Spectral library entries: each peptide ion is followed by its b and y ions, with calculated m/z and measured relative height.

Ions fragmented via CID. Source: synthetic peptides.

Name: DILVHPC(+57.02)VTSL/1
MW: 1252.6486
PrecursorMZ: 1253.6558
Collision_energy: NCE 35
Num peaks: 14
419.250 1 y4
441.271 9 b4
578.330 86 b5
579.281 11 y5
675.382 7 b6
676.333 100 y6
813.392 67 y7
835.413 15 b7
912.461 24 y8
934.482 58 b8
1025.545 26 y9
1035.529 39 b9
1122.561 32 b10
1138.629 58 y10

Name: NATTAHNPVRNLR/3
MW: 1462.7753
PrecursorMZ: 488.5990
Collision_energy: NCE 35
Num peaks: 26
175.119 1 y1
186.087 6 b2
279.677 1 y4++
287.135 2 b3
288.203 1 y2
329.211 1 y5++
355.664 1 b7++
377.738 1 y6++
388.183 2 b4
402.246 1 y3
404.191 1 b8++
434.759 4 y7++
459.220 2 b5
503.289 13 y8++
538.807 14 y9++
558.347 1 y4
589.331 57 y10++
596.279 1 b6
639.855 100 y11++
645.339 1 b12++
657.415 1 y5
675.373 6 y12++
710.322 1 b7
754.468 1 y6
807.374 1 b8
906.443 1 b9

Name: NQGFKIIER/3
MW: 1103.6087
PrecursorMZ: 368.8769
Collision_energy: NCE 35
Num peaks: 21
175.119 1 y1
209.126 5 y3++
243.109 12 b2
265.668 4 y4++
288.150 1 b5++
300.130 1 b3
304.162 9 y2
329.716 2 y5++
344.692 1 b6++
401.235 1 b7++
403.250 4 y6++
417.246 9 y3
431.761 100 y7++
447.199 1 b4
495.790 4 y8++
530.330 2 y4
575.294 2 b5
658.425 1 y5
688.378 1 b6
801.462 1 b7
862.515 1 y7